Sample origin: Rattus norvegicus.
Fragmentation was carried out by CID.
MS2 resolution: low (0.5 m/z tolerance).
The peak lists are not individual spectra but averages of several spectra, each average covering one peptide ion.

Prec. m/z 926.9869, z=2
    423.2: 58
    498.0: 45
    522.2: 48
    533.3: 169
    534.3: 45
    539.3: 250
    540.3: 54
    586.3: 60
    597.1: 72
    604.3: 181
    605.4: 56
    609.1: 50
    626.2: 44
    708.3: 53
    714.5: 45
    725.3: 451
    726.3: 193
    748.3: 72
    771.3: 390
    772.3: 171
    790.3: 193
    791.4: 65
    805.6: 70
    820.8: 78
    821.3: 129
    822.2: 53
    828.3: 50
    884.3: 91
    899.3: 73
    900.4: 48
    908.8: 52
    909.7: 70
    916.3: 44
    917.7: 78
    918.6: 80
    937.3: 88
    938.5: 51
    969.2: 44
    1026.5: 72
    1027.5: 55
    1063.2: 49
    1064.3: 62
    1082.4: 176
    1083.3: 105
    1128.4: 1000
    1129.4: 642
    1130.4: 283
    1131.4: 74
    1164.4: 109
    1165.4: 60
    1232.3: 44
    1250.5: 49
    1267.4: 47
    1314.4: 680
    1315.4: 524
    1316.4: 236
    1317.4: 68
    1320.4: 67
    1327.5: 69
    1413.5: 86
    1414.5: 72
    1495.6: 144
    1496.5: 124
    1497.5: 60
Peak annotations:
mz,ion
586.3,y4
771.3,y6 +GQ
884.3,y7 +L
1128.4,y9 +PF
1314.4,y10 +W
1413.5,y11 +V
821.3,y13(2+) +VQ
539.3,b5
725.3,b6 +W
1082.4,b9 +PFL
1267.4,b11 +GQ
522.2,b5-NH3
708.3,b6-NH3
1250.5,b11-NH3
540.3,b5 isotope
726.3,b6 isotope
772.3,y6 isotope
1083.3,b9 isotope
1129.4,y9 isotope
1315.4,y10 isotope
1414.5,y11 isotope
Top hit: IVVQVWPFLGQYM[Oxidation]EK - 99%
Mods: oxidation on M13
Chemical formula: C89H133N19O22S
Monoisotopic mass: 1851.9593 Da
Backbone bonds with an ion: 7 of 14
Protein: Extended synaptotagmin-1 (Esyt1, Q9Z1X1)
Position in protein: 137-151
Organism: Rattus norvegicus
Residues whose order the peaks leave open: I1-V2, V3-Q4, P7-F8, G10-Q11, Y12-K15